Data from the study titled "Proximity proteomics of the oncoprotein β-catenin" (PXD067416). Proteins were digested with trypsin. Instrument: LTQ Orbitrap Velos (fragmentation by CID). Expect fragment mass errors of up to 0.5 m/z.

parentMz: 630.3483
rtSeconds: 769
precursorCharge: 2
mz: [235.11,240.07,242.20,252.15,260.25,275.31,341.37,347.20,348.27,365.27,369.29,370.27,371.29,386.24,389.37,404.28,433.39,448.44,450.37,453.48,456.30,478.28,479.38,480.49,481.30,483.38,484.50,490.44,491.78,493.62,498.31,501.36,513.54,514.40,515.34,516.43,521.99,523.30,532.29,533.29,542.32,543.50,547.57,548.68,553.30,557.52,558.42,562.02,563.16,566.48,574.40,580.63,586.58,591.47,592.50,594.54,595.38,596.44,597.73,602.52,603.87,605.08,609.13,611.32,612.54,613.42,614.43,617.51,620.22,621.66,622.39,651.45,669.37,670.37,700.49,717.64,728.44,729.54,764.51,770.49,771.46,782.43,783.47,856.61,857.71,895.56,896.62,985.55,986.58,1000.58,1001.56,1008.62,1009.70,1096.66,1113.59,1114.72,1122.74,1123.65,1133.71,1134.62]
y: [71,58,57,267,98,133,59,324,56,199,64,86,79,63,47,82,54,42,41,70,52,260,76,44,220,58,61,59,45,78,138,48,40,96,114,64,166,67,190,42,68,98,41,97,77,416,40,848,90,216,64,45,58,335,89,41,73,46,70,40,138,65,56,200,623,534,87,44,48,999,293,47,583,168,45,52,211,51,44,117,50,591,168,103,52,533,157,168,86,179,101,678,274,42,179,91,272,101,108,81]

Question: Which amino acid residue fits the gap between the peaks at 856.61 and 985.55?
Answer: That is a gap of 128.94, so it matches glutamate (E) (residue mass 129.04).

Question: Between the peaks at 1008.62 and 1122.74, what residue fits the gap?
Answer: The separation is 114.12, consistent with asparagine (N) at residue mass 114.04.

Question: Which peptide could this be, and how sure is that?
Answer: HNLLLHQEGAK
Estimated confidence: very high, 99%
Alternative assignments: none

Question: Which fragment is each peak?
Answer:
- 621.66: precursor-H2O++
- 562.02: y10++
- 1008.62: y9
- 782.43: y7
- 669.37: y6
- 895.56: y8
- 557.52: b10++
- 591.47: b5
- 347.20: b3-H2O
- 1009.70: y9 M+1
- 1122.74: y10
- 252.15: b2
- 478.28: b4
- 728.44: b6
- 365.27: b3
- 532.29: y5
- 1113.59: b10
- 783.47: y7 M+1
- 670.37: y6 M+1
- 985.55: b8
- 521.99: b9++
- 896.62: y8 M+1
- 275.31: y3
- 856.61: b7
- 1123.65: y10 M+1
- 1114.72: b10 M+1
- 592.50: b5 M+1
- 986.58: b8 M+1
- 404.28: y4
- 479.38: b4 M+1
- 235.11: b2-NH3
- 574.40: b5-NH3
- 386.24: y4-H2O
- 857.71: b7 M+1
- 729.54: b6 M+1
- 651.45: y6-H2O
- 700.49: a6
- 764.51: y7-H2O
- 533.29: y5 M+1
- 1096.66: b10-NH3
- 450.37: a4